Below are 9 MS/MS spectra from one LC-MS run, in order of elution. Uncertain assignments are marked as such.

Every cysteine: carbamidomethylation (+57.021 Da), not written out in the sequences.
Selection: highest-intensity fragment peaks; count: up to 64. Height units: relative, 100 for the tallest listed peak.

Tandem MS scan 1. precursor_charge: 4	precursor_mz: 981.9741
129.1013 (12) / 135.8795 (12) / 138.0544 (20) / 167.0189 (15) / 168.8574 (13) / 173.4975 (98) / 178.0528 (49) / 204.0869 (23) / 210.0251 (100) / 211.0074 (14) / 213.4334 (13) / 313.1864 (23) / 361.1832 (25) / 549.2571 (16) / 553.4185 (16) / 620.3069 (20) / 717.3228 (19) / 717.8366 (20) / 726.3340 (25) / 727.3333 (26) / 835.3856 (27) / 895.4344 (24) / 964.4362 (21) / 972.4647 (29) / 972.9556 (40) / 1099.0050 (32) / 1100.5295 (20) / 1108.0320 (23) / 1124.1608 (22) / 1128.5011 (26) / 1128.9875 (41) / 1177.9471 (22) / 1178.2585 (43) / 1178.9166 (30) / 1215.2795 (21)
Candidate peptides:
1. KLNLAPAASTTSEASGPNPPTEPPSDLTNTENTASEASR selected as M+1 [weak, 55%]
Marked peaks: 549.2571 = y(5), 620.3069 = y(6), 361.1832 = y(7)++, 835.3856 = y(8), 964.4362 = y(9), 1099.0050 = y(21)-NH3++, 1108.0320 = b(23)-NH3++

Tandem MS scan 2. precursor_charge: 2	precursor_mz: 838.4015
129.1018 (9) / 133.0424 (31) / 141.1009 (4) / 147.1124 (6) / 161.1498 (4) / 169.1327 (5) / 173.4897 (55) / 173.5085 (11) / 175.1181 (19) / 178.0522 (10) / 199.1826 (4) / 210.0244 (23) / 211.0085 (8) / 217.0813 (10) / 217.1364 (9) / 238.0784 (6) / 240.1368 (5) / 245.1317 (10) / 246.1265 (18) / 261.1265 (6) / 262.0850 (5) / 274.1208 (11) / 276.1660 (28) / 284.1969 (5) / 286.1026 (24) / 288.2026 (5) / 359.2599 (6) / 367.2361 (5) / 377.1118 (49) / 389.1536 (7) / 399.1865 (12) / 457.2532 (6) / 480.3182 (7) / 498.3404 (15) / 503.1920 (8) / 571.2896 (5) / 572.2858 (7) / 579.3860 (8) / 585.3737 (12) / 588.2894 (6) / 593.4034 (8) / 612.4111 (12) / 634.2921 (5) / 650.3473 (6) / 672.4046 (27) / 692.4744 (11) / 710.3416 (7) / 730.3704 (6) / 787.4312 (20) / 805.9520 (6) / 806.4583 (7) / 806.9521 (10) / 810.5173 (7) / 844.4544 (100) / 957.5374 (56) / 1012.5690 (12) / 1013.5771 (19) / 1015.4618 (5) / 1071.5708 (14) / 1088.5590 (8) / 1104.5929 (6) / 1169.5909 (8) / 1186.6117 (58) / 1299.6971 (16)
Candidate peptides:
1. SECLN[Deamidated]NIGDSSPLIR [strong, 95%]
Marked peaks: 175.1181 = y(1), 288.2026 = y(2), 498.3404 = y(4), 585.3737 = y(5), 672.4046 = y(6), 787.4312 = y(7), 844.4544 = y(8), 957.5374 = y(9), 1071.5708 = y(10), 1186.6117 = y(11), 1299.6971 = y(12), 650.3473 = y(12)++, 730.3704 = y(13)++, 217.0813 = b(2), 377.1118 = b(3), 1169.5909 = y(11)-NH3, 246.1265 = internal CL-CO, 274.1208 = internal CL, 503.1920 = internal CLN[Deamidated]N, 133.0424 = imm(C(cam))

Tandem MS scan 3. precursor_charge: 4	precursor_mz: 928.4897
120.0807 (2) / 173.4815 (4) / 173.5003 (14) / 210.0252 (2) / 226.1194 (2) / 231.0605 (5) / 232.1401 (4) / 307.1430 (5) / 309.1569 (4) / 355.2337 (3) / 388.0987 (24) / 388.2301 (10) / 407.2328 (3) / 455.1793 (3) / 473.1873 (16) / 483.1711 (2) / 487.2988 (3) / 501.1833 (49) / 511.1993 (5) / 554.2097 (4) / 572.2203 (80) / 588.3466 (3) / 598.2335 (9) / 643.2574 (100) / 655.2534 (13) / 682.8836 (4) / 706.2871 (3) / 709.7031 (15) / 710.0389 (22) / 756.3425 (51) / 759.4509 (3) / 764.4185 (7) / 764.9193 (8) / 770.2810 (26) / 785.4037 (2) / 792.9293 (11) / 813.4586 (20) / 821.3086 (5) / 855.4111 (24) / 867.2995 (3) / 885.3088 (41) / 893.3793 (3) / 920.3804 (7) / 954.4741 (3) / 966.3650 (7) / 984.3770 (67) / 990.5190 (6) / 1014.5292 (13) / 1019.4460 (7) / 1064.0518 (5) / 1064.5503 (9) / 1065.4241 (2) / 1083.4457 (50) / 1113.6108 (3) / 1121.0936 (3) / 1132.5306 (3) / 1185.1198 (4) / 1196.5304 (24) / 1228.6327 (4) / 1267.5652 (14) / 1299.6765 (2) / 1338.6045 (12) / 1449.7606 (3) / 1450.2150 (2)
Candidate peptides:
1. RLITKPQNLNDAYGPPSNFLEIDVSNPQTVGVGR selected as M+1 [strong, 90%]
Marked peaks: 232.1401 = y(2), 388.2301 = y(4), 487.2988 = y(5), 588.3466 = y(6), 813.4586 = y(8), 407.2328 = y(8)++, 1014.5292 = y(10), 1113.6108 = y(11), 1228.6327 = y(12), 682.8836 = b(12)++, 764.4185 = b(13)++, 792.9293 = b(14)++, 990.5190 = b(18)++, 1064.0518 = b(19)++, 709.7031 = b(19)+++, 1185.1198 = b(21)++, 120.0807 = imm(F), 710.0389 = b(19)+++ isotope, 764.9193 = b(13)++ isotope, 1064.5503 = b(19)++ isotope

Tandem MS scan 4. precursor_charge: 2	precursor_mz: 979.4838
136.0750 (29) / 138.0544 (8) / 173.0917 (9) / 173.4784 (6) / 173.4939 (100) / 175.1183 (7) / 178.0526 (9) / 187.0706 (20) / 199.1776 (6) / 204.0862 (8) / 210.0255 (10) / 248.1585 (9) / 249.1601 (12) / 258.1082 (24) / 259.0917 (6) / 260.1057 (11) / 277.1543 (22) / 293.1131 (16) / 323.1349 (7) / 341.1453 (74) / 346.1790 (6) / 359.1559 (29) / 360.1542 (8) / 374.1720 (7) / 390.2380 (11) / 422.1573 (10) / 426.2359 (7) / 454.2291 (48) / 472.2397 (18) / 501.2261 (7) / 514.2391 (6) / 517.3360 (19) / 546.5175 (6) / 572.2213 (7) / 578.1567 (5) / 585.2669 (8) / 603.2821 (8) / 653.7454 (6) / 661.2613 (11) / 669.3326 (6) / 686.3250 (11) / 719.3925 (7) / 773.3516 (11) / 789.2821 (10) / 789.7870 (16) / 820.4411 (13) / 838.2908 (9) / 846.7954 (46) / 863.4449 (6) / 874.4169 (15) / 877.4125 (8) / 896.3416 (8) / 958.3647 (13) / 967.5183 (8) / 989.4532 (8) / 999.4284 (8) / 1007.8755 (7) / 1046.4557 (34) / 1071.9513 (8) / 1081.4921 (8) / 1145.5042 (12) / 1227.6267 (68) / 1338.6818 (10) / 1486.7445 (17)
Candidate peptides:
1. DAATIMQPYFTSN[Deamidated]GLVTK [very strong, 98%]
Marked peaks: 248.1585 = y(2), 517.3360 = y(5), 719.3925 = y(7), 820.4411 = y(8), 967.5183 = y(9), 1227.6267 = y(11), 187.0706 = b(2), 258.1082 = b(3), 359.1559 = b(4), 472.2397 = b(5), 603.2821 = b(6), 669.3326 = y(12)-H2O++, 341.1453 = b(4)-H2O, 454.2291 = b(5)-H2O, 585.2669 = b(6)-H2O, 173.0917 = internal AT, 260.1057 = internal MQ, 346.1790 = internal TIM, 136.0750 = imm(Y)

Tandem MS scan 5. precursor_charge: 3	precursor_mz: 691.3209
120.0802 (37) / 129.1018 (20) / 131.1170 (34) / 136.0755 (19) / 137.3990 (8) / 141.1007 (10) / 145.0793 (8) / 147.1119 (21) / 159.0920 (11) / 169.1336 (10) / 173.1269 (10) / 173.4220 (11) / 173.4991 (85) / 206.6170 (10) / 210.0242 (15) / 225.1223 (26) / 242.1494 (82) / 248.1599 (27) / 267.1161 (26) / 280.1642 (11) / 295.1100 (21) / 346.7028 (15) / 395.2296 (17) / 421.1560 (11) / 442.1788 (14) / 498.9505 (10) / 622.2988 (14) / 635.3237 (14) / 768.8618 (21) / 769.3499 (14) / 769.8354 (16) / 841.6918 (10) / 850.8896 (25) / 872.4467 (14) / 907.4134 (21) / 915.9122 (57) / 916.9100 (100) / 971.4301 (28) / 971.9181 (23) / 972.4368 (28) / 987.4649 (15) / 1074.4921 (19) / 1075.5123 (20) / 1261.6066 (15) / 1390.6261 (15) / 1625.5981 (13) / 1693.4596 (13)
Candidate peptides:
1. IQMYFEWSDGTPVTFTK with a sodium ion in place of a proton (+21.982 Da) (unlocalised) [strong, 90%]
Marked peaks: 147.1119 = y(1), 248.1599 = y(2), 395.2296 = y(3), 346.7028 = y(6)++, 987.4649 = y(9), 1074.4921 = y(10), 768.8618 = y(13)++, 915.9122 = y(15)++, 242.1494 = b(2), 129.1018 = y(1)-H2O, 971.4301 = y(16)-NH3++, 225.1223 = b(2)-NH3, 442.1788 = internal MYF, 120.0802 = imm(F), 136.0755 = imm(Y), 159.0920 = imm(W)

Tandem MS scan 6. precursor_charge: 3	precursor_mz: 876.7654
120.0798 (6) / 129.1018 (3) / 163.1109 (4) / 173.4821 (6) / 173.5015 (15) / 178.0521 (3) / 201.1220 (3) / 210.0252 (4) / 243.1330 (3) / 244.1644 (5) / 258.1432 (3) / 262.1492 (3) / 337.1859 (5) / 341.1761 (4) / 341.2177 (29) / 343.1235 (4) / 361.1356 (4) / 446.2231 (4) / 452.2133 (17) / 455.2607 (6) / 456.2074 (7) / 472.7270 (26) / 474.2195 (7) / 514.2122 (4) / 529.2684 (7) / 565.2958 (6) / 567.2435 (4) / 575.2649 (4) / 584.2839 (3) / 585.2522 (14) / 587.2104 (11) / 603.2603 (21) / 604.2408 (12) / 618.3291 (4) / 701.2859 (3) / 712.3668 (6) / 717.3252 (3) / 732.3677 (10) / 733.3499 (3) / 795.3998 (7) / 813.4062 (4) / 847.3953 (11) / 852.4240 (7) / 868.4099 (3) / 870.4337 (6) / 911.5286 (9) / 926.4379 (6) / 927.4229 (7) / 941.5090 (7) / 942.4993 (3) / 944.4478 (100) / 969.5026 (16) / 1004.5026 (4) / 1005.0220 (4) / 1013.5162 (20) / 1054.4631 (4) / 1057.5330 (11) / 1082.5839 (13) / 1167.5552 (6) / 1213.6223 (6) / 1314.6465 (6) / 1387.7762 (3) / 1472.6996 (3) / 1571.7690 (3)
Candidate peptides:
1. ASDSLEPPAADLFTGVLPN[Deamidated]NYNPPK [weak, 55%]
2. ASDSLEPPAADLFTGVLPNN[Deamidated]YNPPK [weak, 40%]
Marked peaks (top candidate): 244.1644 = y(2), 341.2177 = y(3), 455.2607 = y(4), 618.3291 = y(5), 732.3677 = y(6), 847.3953 = y(7), 944.4478 = y(8), 472.7270 = y(8)++, 1057.5330 = y(9), 529.2684 = y(9)++, 1213.6223 = y(11), 1013.5162 = y(19)++, 361.1356 = b(4), 474.2195 = b(5), 603.2603 = b(6), 868.4099 = b(9), 1054.4631 = b(11), 1167.5552 = b(12), 1472.6996 = b(15), 1571.7690 = b(16), 129.1018 = y(1)-H2O, 927.4229 = y(8)-NH3, 1004.5026 = y(19)-H2O++, 343.1235 = b(4)-H2O, 456.2074 = b(5)-H2O, 585.2522 = b(6)-H2O, 446.2231 = a(5), 575.2649 = a(6), 1314.6465 = prec++, 201.1220 = internal SL, 243.1330 = internal LE, 258.1432 = internal TGV, 337.1859 = internal PPAA, 452.2133 = internal PPAAD, 565.2958 = internal PPAADL, 604.2408 = internal PN[Deamidated]NYN, 701.2859 = internal PN[Deamidated]NYNP, 120.0798 = imm(F)

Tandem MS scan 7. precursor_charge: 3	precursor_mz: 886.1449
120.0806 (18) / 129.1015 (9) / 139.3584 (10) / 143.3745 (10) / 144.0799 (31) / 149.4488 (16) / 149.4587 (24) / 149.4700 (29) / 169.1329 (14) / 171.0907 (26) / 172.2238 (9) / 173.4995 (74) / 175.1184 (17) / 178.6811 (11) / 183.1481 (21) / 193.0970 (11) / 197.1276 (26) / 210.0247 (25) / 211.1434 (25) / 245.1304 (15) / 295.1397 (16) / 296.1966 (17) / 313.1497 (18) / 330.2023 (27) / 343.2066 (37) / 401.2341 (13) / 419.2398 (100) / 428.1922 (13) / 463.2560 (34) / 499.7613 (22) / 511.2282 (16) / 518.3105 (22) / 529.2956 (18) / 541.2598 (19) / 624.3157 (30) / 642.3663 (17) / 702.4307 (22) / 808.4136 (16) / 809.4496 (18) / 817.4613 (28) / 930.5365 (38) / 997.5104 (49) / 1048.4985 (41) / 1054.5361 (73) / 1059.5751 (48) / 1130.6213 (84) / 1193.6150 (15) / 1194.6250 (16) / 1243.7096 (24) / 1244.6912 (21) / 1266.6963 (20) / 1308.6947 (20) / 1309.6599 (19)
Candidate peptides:
1. LDPSQPAVGNLTPVVLGPEELWPAR selected as M+1 [strong, 90%]
Marked peaks: 175.1184 = y(1), 343.2066 = y(3), 529.2956 = y(4), 642.3663 = y(5), 997.5104 = y(8), 1054.5361 = y(9), 1266.6963 = y(11), 541.2598 = b(5), 808.4136 = b(8), 1193.6150 = b(12), 295.1397 = internal PSQ-H2O, 296.1966 = internal PVV, 313.1497 = internal PSQ, 1194.6250 = b(12) isotope

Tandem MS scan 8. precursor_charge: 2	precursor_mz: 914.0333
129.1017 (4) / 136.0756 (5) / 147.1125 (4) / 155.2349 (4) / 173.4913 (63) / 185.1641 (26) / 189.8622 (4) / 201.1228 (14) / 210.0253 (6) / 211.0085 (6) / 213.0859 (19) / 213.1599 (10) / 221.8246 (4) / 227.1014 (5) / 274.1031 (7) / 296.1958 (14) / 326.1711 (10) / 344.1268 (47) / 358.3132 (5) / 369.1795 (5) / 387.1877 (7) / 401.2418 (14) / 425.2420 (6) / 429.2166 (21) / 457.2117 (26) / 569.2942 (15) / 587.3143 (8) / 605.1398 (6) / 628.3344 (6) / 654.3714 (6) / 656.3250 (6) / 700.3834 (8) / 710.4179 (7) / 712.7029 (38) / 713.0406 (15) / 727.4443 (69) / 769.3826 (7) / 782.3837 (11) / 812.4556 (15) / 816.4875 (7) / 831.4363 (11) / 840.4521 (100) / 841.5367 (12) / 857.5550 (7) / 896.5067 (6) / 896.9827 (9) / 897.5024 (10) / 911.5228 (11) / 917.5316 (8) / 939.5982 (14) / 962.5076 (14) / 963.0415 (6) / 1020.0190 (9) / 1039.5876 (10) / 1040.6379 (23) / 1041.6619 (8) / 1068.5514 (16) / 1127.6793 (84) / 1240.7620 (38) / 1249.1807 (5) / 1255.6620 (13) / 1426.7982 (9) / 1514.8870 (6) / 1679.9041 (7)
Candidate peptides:
1. LSLSN[Deamidated]AISTVLPLTQLR [strong, 90%]
Marked peaks: 727.4443 = y(6), 939.5982 = y(8), 1040.6379 = y(9), 1127.6793 = y(10), 1240.7620 = y(11), 1426.7982 = y(13), 201.1228 = b(2), 401.2418 = b(4), 587.3143 = b(6), 700.3834 = b(7), 710.4179 = y(6)-NH3, 296.1958 = b(3)-H2O, 569.2942 = b(6)-H2O, 274.1031 = internal SN[Deamidated]A, 387.1877 = internal LSN[Deamidated]A

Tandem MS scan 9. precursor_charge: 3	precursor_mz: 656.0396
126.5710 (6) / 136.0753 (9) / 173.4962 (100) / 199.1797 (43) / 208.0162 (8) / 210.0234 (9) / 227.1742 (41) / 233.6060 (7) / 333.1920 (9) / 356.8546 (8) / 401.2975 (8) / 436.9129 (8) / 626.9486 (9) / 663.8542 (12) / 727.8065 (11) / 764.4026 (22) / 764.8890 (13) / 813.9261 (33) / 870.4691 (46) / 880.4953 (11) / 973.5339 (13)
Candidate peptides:
1. LLIVSNPVDILTYVAWK + a sodium ion in place of a proton (+21.982 Da) (site open) [weak, 40%]
Marked peaks: 333.1920 = y(2), 880.4953 = y(7), 663.8542 = y(11)++, 764.4026 = y(13)++, 813.9261 = y(14)++, 870.4691 = y(15)++, 227.1742 = b(2), 973.5339 = b(9), 199.1797 = a(2), 136.0753 = imm(Y)

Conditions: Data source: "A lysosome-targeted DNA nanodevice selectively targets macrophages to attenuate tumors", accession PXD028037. Organism(s): Mus musculus. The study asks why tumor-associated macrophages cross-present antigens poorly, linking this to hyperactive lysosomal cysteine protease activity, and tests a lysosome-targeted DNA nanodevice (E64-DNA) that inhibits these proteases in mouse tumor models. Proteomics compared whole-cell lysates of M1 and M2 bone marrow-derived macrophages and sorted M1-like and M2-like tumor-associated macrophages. The protease here was trypsin. Which instrument and fragmentation? Orbitrap Fusion Lumos and HCD.